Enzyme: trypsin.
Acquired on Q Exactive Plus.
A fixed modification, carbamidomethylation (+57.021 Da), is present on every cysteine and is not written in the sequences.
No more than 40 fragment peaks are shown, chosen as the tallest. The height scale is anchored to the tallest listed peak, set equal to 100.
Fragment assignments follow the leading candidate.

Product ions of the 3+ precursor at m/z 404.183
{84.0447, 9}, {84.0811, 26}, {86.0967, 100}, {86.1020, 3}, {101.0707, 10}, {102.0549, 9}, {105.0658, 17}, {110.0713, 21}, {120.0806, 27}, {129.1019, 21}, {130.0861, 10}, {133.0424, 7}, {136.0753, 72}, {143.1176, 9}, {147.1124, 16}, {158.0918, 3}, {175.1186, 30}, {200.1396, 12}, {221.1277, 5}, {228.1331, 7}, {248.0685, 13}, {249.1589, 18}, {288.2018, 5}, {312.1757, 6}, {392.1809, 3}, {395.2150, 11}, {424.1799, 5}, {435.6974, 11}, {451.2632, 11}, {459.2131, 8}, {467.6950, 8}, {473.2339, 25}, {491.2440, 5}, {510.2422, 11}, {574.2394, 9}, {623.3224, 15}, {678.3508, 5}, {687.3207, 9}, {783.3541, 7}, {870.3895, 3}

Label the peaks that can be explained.
175.1186 (y(1)), 459.2131 (y(3)), 574.2394 (y(4)), 687.3207 (y(5)), 424.1799 (y(6)(2+)), 467.6950 (y(7)(2+)), 158.0918 (y(1)-17), 395.2150 (y(3)-64), 510.2422 (y(4)-64), 623.3224 (y(5)-64), 783.3541 (y(6)-64), 392.1809 (y(6)-64(2+)), 870.3895 (y(7)-64), 435.6974 (y(7)-64(2+)), 249.1589 (a(2)), 248.0685 (int SC), 86.0967 (immonium L/I), 110.0713 (immonium H), 133.0424 (immonium C(cam)), 136.0753 (immonium Y)

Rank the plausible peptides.
LYSCLDHM[Oxidation]R (0.99)

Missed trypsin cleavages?
No missed sites.

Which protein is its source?
HBS1-like protein (Hbs1l, Q69ZS7), residues 77 to 85.